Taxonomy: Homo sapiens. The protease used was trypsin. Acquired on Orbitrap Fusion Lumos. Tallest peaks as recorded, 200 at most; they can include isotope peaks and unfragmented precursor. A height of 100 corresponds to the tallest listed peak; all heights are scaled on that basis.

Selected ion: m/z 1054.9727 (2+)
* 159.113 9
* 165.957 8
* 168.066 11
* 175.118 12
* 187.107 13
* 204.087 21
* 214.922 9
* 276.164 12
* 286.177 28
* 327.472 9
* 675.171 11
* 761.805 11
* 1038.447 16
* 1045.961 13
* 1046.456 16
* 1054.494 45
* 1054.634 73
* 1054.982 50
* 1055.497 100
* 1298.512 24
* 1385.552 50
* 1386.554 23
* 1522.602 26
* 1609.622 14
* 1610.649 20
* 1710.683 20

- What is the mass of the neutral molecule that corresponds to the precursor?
  From (m/z − 1.00728) × 2 we get 2107.931 Da.

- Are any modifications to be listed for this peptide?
  Yes. To report: carbamidomethylation on C12 and carbamidomethylation on C16.

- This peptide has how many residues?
  A total of 18 residues.

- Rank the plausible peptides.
  SVVLTSHSMEEC[Carbamidomethyl]EALC[Carbamidomethyl]TR
Posterior probability: 0.99

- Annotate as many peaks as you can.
  159.113	a2
175.118	y1
187.107	b2
276.164	y2
286.177	b3
761.805	y12++
1038.447	y8
1045.961	p-H2O++
1046.456	p-H2O++ isotope
1298.512	y10
1385.552	y11
1386.554	y11 isotope
1522.602	y12
1609.622	y13
1710.683	y14

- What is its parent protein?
  Phospholipid-transporting ATPase ABCA1 (ABCA1, O95477), residues 2096 to 2113 (other genes whose proteins hold it: 1).

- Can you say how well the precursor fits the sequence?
  By calculation the m/z is 1054.9741, which means an error of -1.3 ppm.